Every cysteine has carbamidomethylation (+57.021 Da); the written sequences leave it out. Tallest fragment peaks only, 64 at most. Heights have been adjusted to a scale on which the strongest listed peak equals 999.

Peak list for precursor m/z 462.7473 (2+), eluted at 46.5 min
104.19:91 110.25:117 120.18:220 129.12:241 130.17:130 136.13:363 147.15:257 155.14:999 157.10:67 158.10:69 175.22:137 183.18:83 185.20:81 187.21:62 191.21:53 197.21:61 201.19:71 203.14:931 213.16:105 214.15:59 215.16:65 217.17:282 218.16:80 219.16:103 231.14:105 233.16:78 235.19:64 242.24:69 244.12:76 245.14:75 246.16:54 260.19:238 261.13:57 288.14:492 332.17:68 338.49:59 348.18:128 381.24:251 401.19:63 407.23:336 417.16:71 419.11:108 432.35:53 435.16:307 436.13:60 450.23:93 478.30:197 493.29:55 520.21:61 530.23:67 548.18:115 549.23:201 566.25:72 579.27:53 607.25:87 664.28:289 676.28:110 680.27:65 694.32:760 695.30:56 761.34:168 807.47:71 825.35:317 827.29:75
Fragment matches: 147.15 (y1 +K), 260.19 (y2 +I), 407.23 (y3 +F), 478.30 (y4 +A), 607.25 (y5 +E), 694.32 (y6 +S), 348.18 (y6(2+)), 825.35 (y7 +M), 231.14 (b2 +VM), 129.12 (y1-H2O), 242.24 (y2-H2O), 807.47 (y7-H2O), 213.16 (b2-H2O), 203.14 (a2), 120.18 (immonium F), 695.30 (y6 13C)
Top candidate: VMSEAFIK
Est. probability: 99%
PTMs: none | Bonds covered: 7 of 7 | Measured neutral mass: 923.480 Da

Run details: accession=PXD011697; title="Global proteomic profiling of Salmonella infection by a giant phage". This one is from Salmonella phage SPN3US. Conditions of this sample: material: cells; medium: M9CA medium with glucose. Proteins were subjected to digestion with trypsin. Which instrument? Orbitrap Fusion Lumos. Low-resolution MS/MS; allow 0.5 m/z on fragment masses.